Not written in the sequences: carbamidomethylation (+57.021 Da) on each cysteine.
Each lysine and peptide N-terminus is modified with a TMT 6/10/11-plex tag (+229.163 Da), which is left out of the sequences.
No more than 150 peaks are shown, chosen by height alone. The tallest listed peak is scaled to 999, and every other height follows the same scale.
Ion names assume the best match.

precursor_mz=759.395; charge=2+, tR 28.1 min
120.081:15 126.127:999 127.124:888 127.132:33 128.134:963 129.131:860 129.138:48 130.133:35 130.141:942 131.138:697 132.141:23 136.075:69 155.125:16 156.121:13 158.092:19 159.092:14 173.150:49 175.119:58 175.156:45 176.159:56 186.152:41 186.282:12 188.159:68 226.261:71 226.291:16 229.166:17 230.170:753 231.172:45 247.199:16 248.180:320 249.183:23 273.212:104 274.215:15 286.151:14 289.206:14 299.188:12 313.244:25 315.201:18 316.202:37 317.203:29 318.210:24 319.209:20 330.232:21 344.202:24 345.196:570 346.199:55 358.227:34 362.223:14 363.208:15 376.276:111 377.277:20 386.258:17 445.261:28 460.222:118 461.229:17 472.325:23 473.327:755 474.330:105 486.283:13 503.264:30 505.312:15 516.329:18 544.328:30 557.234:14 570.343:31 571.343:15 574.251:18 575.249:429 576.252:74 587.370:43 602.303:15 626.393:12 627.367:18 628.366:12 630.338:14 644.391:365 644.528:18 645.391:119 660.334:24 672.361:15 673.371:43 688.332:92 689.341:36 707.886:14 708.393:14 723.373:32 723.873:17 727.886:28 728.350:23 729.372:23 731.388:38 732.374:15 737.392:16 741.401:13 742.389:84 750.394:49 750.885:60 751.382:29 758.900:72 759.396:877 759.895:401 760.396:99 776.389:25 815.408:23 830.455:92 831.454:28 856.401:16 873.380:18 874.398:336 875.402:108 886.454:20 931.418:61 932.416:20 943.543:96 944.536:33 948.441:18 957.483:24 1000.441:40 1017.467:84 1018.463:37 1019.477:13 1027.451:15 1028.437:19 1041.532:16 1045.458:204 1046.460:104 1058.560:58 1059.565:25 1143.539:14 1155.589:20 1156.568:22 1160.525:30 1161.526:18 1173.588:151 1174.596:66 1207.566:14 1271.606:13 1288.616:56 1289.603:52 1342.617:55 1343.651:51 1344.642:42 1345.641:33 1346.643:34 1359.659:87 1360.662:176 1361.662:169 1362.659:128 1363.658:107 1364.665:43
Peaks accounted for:
376.28 → y1
473.33 → y2
587.37 → y3
644.39 → y4
830.46 → y6
943.54 → y7
1058.56 → y8
1173.59 → y9
345.20 → b1
460.22 → b2
575.25 → b3
688.33 → b4
874.40 → b6
931.42 → b7
1045.46 → b8
570.34 → y3-17
627.37 → y4-17
741.40 → y5-18
742.39 → y5-17
1041.53 → y8-17
1155.59 → y9-18
1156.57 → y9-17
557.23 → b3-18
1027.45 → b8-18
1028.44 → b8-17
660.33 → a4
1017.47 → a8
750.39 → parent-18^2
750.89 → parent-17^2
759.40 → parent^2
230.17 → tag ion
126.13 → reporter ion
127.12 → reporter ion
127.13 → reporter ion
128.13 → reporter ion
129.13 → reporter ion
129.14 → reporter ion
130.13 → reporter ion
130.14 → reporter ion
131.14 → reporter ion
132.14 → reporter ion isotope
231.17 → tag ion isotope
346.20 → b1 isotope
377.28 → y1 isotope
461.23 → b2 isotope
474.33 → y2 isotope
571.34 → y3-17 isotope
576.25 → b3 isotope
628.37 → y4-17 isotope
645.39 → y4 isotope
689.34 → b4 isotope
751.38 → parent-17^2 isotope
759.90 → parent^2 isotope
760.40 → parent^2 2nd isotope
831.45 → y6 isotope
875.40 → b6 isotope
932.42 → b7 isotope
1018.46 → a8 isotope
1046.46 → b8 isotope
1059.57 → y8 isotope
1174.60 → y9 isotope
Peptide call: N(deam)DDIADGNPK - 0.99
Molecular formula: C58[13C]8H106N14[15N]2O24; Share of listed intensity explained: 79%; Backbone bonds with an ion: 8 of 9; Species: Homo sapiens; Neutral mass: 1516.775 Da; Order not shown by the fragments: A5-D6

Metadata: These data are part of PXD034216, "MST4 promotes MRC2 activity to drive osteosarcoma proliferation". Source organism: Homo sapiens. The sample: strain: SaOS-2; material: osteosarcoma cells; tmt mix: MST4 overexpression and empty vector control, three replicates each. The proteins were cleaved with trypsin. Instrument: Orbitrap Fusion, HCD.